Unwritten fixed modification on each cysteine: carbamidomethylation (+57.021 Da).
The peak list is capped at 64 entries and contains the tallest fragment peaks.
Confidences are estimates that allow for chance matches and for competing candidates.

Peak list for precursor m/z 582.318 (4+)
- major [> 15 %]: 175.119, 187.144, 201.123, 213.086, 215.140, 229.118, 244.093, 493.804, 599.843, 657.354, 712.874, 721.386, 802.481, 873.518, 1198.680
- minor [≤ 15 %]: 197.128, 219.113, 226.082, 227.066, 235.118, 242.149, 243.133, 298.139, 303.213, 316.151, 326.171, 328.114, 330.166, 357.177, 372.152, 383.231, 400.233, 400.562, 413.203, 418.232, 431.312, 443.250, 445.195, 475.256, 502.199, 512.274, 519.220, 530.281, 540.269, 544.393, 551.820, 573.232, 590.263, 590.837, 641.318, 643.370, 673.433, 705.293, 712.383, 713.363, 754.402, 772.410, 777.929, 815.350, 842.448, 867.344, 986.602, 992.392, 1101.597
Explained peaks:
175.119  y1
187.144  a2
197.128  b2-H2O
201.123  int(SL)
213.086  int(DP)
215.140  b2
229.118  int(LD)
242.149  int(IQ)
243.133  int(LE)
244.093  int(QD)
298.139  int(LDS-H2O)
303.213  y2
316.151  int(LDS)
326.171  int(PDL)
328.114  int(DPD)
330.166  int(SLE)
357.177  int(IQD)
400.233  y10³⁺
431.312  y3
443.250  b4
445.195  int(DSLE)
493.804  y8²⁺
512.274  b5-H2O
530.281  b5
544.393  y4
590.837  y10-H2O²⁺
599.843  y10²⁺
643.370  b6
657.354  y11²⁺
673.433  y5
712.383  y12-H2O²⁺
712.874  y12-NH3²⁺
721.386  y12²⁺
754.402  b7-H2O
772.410  b7
777.929  y13²⁺
802.481  y6
842.448  y14²⁺
873.518  y7
986.602  y8
1198.680  y10
Proposed peptide: TILDSLEIQDPDLAEEIKKR
ID confidence: very strong
Bonds covered: 16 of 19 | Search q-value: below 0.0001 | Protein match: Flagellar motor switch protein FliG (fliG, P23448) | Protein positions: 218-237

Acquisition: The study's record names Escherichia coli and Bacillus subtilis subsp. subtilis 6051-HGW. The sample: strain: ATCC 6051; material: cells; medium: Bacillus minimal medium with glucose; treatment: glucose-2-13C labeling; dose: 0% 13C2 glucose (natural abundance). Proteins were cut into peptides with trypsin. Data were collected with HCD fragmentation on Q Exactive Plus.